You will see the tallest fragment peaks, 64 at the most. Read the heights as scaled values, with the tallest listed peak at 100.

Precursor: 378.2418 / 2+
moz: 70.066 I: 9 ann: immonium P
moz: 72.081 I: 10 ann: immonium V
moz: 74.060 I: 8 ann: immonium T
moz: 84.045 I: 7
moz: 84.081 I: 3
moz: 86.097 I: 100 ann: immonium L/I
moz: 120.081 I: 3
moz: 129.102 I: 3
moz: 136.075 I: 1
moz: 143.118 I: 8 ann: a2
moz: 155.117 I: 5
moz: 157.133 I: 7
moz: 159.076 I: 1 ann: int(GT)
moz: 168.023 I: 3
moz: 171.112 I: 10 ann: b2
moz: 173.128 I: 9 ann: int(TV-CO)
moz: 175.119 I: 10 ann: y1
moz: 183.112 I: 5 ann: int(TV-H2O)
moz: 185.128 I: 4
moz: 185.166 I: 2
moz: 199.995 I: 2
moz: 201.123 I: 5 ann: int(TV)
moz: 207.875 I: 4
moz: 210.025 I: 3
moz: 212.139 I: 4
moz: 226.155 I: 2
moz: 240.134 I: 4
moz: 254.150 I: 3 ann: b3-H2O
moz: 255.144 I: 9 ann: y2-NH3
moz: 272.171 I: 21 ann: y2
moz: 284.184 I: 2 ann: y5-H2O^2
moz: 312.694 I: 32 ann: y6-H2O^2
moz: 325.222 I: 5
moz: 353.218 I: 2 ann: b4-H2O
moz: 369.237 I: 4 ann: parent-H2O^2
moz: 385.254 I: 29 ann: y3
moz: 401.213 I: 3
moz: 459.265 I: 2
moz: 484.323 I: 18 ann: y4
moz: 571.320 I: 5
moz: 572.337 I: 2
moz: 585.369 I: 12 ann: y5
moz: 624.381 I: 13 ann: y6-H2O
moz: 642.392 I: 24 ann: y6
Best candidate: LGTVIPR
How sure: almost certain
Elemental formula: C34H62N10O9
Matched intensity: 83%
Bonds covered: 6 of 6
Protein's organism: Amycolatopsis mediterranei
Residues whose order the peaks leave open: none

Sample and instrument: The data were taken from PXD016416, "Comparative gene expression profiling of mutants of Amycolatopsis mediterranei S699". Sample origin: Amycolatopsis mediterranei S699. Experimental condition: material: cells. The protease used was trypsin. The instrument was Q Exactive.